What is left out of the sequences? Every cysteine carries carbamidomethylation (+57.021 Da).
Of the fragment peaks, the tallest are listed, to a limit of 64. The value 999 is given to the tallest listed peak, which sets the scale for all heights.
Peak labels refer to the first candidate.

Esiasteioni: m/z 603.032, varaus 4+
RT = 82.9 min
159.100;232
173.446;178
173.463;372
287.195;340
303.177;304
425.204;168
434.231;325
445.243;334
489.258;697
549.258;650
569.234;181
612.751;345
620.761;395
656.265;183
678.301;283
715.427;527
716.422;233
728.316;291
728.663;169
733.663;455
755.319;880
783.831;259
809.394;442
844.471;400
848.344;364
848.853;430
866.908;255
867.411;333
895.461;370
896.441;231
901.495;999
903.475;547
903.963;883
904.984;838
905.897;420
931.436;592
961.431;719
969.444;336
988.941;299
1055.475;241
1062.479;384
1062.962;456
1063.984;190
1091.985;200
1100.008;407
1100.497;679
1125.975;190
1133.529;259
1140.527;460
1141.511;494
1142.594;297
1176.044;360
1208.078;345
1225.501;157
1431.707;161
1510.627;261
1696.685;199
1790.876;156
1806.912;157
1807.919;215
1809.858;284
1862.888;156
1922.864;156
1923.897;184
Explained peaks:
287.20: z2 +RK
434.23: z3 +M[Oxidation]
549.26: z4 +D
678.30: z5 +E
569.23: z10(2+)
612.75: z11(2+) +S
656.27: z12(2+) +S
755.32: z14(2+) +TP
783.83: z15(2+) +G
848.34: z16(2+) +E
961.43: z18(2+) +LL
303.18: c2 +ER
489.26: c3 +W
715.43: c5 +LL
844.47: c6 +E
901.50: c7 +G
1431.71: c13
809.39: c15(2+) +EG
866.91: c16(2+) +D
931.44: c17(2+) +E
988.94: c18(2+) +D
1062.48: c19(2+) +M[Oxidation]
1140.53: c20(2+) +R
1225.50: z11+1
1510.63: z14+1
1922.86: z18+1
848.85: z16(2+) M+1
867.41: c16(2+) M+1
Proposed sequence: ERWLLEGTPSSASEGDEDM[Oxidation]RK
Confidence in the match: 0.99
Alternative assignments: none
Modified residues: oxidation on M19; Calculated mass: 2408.0914 Da; Explained intensity: 49%; Bonds covered: 15 of 20; Source protein: Paralemmin-1 (Palm, Q9Z0P4); Protein positions: 52-72; Protein's organism: Mus musculus; Measured neutral mass: 2408.099 Da; Residues whose order the peaks leave open: E1-R2, T8-P9, A12-S13, E14-G15

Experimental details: In terms of species, the sample is from Mus musculus. Conditions of this sample: run type: fraction series; strain: C57BL/6; material: cerebellum; extract: synaptosome fraction; treatment: DSSO cross-linking; fraction: SCX fraction 19. Digestion was done with trypsin. Acquired on LTQ Orbitrap Elite with ETD.